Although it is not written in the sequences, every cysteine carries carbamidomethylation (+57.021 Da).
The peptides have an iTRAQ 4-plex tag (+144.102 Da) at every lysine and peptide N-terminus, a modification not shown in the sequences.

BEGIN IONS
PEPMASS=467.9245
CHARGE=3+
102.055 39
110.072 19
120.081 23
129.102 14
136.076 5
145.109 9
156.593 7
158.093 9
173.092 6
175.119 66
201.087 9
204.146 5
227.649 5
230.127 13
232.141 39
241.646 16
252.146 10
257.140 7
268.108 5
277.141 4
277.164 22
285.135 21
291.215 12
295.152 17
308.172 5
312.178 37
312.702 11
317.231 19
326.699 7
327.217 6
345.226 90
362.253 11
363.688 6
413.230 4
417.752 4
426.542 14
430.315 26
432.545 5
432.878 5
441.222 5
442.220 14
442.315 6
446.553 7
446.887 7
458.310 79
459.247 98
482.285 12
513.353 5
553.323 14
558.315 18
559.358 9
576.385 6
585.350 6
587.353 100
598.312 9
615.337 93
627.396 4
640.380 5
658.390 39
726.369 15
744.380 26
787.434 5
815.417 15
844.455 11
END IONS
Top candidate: SILEAEGVFHR
Conf.: 0.99
Modifications: only the fixed ones
Cleavages seen: 10 of 10
Source protein: CD109 antigen (Cd109, Q8R422)
Protein positions: 71-81
Measured neutral mass: 1400.752 Da
Labelled peaks: 587.353 = b4 | 459.247 = y3 | 615.337 = y5 | 345.226 = b2 | 458.310 = b3 | 175.119 = y1 | 658.390 = b5 | 232.141 = b1 | 102.055 = E immonium | 312.178 = y2 | 744.380 = y6 | 430.315 = a3 | 120.081 = F immonium | 285.135 = FH internal | 110.072 = H immonium | 317.231 = a2 | 558.315 = y4 | 295.152 = y2-NH3 | 815.417 = y7 | 726.369 = y6-H2O | 442.220 = y3-NH3 | 230.127 = y3^2 | 844.455 = b7 | 598.312 = y5-NH3 | 145.109 = whole tag | 201.087 = EA internal | 559.358 = a4 | 158.093 = y1-NH3 | 156.593 = y2^2 | 257.140 = FH-CO internal | 363.688 = y6-H2O^2 | 327.217 = b2-H2O | 173.092 = EA-CO internal | 640.380 = b5-H2O | 204.146 = a1 | 308.172 = y5^2 | 441.222 = GVFH internal | 787.434 = b6

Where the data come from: Taxon: Mus musculus. Sample conditions: material: sperm; itraq mix: Cmtm4 knockout and wild type. Digest: trypsin. The measurements were made on Q Exactive.